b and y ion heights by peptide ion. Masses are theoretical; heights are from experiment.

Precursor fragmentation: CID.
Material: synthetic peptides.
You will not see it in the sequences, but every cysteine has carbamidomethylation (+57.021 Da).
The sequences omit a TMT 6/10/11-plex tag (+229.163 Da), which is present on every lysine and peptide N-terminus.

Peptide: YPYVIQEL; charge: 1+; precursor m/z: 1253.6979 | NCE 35
393.23 20 b1
490.29 4 b2
502.29 2 y4
601.36 10 y5
653.35 36 b3
752.42 99 b4
861.47 44 y7
865.50 95 b5
993.56 66 b6
1122.60 100 b7

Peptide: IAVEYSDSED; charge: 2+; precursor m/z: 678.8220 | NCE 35
263.09 16 y2
343.25 8 b1
350.12 7 y3
414.29 11 b2
465.15 18 y4
513.36 66 b3
552.18 39 y5
642.40 100 b4
715.24 32 y6
805.47 87 b5
844.28 38 y7
892.50 43 b6
943.35 4 y8
1007.52 82 b7
1014.39 11 y9
1094.56 49 b8

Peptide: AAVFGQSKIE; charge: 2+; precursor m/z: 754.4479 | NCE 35
301.21 17 b1
372.24 27 b2
445.76 2 y6++
471.31 31 b3
618.38 28 b4
624.38 49 b8++
675.40 14 b5
680.92 100 b9++
705.43 20 y4
803.46 7 b6
833.49 6 y5
890.49 39 b7
1037.58 46 y7
1136.65 14 y8
1207.69 15 y9

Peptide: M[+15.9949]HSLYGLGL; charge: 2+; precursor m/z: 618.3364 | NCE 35
189.12 1 y2
302.21 2 y3
357.69 5 b4++
359.23 3 y4
439.23 11 b5++
467.74 100 b6++
514.26 4 b2
522.29 8 y5
524.28 59 b7++
552.79 70 b8++
601.30 3 b3
714.38 13 b4
722.41 1 y7
877.44 15 b5
934.47 8 b6
1047.55 1 b7

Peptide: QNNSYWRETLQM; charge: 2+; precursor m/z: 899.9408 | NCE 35
358.23 6 b1
472.27 4 b2
586.31 6 b3
589.80 7 b7++
654.32 14 b8++
673.35 9 b4
704.84 15 b9++
721.33 1 y11++
761.39 27 b10++
777.39 9 y6
825.42 100 b11++
836.41 24 b5
963.47 9 y7
1022.49 16 b6
1126.54 6 y8
1178.59 2 b7
1213.57 10 y9
1307.63 2 b8
1327.61 6 y10
1408.68 3 b9
1441.65 12 y11
1521.76 6 b10

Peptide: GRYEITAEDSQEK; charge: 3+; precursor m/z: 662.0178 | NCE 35
222.15 2 b2++
287.19 3 b1
317.19 1 y3++
368.20 8 b4++
376.28 26 y1
424.75 5 b5++
443.29 2 b2
475.27 8 b6++
505.32 34 y2
510.79 6 b7++
518.26 3 y7++
568.79 3 y8++
575.31 39 b8++
606.36 1 b3
625.33 7 y9++
632.82 90 b9++
633.38 100 y3
676.34 10 b10++
689.85 3 y10++
720.41 71 y4
735.40 1 b4
740.37 17 b11++
771.38 3 y11++
804.89 29 b12++
835.44 15 y5
848.48 11 b5
849.43 28 y12++
949.53 3 b6
964.48 6 y6
1020.57 3 b7
1035.52 4 y7
1136.56 2 y8
1149.61 4 b8
1249.65 1 y9
1264.64 4 b9
1541.75 1 y11

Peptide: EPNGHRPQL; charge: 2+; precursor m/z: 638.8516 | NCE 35
357.21 13 y3
359.21 56 b1
382.70 1 b5++
459.75 9 y8++
460.75 35 b6++
509.28 2 b7++
513.31 6 y4
570.31 5 b3
573.30 29 b8++
627.33 6 b4
650.37 4 y5
707.39 6 y6
764.39 10 b5
821.44 1 y7
918.49 100 y8
920.49 12 b6

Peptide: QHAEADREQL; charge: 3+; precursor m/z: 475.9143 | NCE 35
248.15 94 b2++
260.16 1 y2
283.67 77 b3++
330.67 4 y5++
348.19 100 b4++
358.23 24 b1
366.19 3 y6++
383.71 29 b5++
389.20 3 y3
430.71 4 y7++
441.22 21 b6++
466.23 53 y8++
495.29 96 b2
519.27 6 b7++
534.76 4 y9++
545.30 4 y4
566.32 7 b3
583.79 10 b8++
647.82 69 b9++
660.33 23 y5
731.37 76 y6
860.41 56 y7
881.43 1 b6
931.45 11 y8

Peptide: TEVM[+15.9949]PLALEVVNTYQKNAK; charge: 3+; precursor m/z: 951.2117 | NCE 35
376.28 17 y1
460.26 8 b2
559.33 17 b3
706.36 8 b4
712.92 17 y8++
762.45 8 y9++
811.99 8 y10++
876.51 17 y11++
918.61 25 y4
933.05 100 y12++
1046.67 8 y5
1073.64 25 y15++
1146.14 8 b16++
1229.66 8 b9
1238.68 8 b18++
1427.80 8 b11

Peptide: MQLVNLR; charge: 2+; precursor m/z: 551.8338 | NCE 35
175.12 22 y1
288.20 9 y2
307.70 1 y5++
361.21 33 b1
402.25 9 y3
489.27 47 b2
501.31 20 y4
602.35 87 b3
614.40 28 y5
701.42 88 b4
742.46 66 y6
815.46 100 b5
928.55 50 b6

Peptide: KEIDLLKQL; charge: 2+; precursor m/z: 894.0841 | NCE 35
472.79 3 b4++
529.34 1 b5++
585.88 2 b6++
587.43 16 b1
617.42 18 y3
716.47 19 b2
730.50 11 y4
764.51 55 b7++
828.54 47 b8++
829.55 54 b3
843.59 77 y5
944.58 100 b4
958.61 12 y6
1057.67 12 b5
1071.70 14 y7
1170.75 17 b6
1200.74 15 y8

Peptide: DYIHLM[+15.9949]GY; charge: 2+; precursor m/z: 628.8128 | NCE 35
239.10 1 y2
318.64 1 y5++
345.20 4 b1
379.71 55 b4++
386.14 12 y3
436.25 44 b5++
499.22 7 y4
508.26 14 b2
509.77 100 b6++
538.28 18 b7++
621.34 13 b3
636.28 6 y5
749.37 1 y6
758.40 41 b4
871.49 29 b5
912.43 1 y7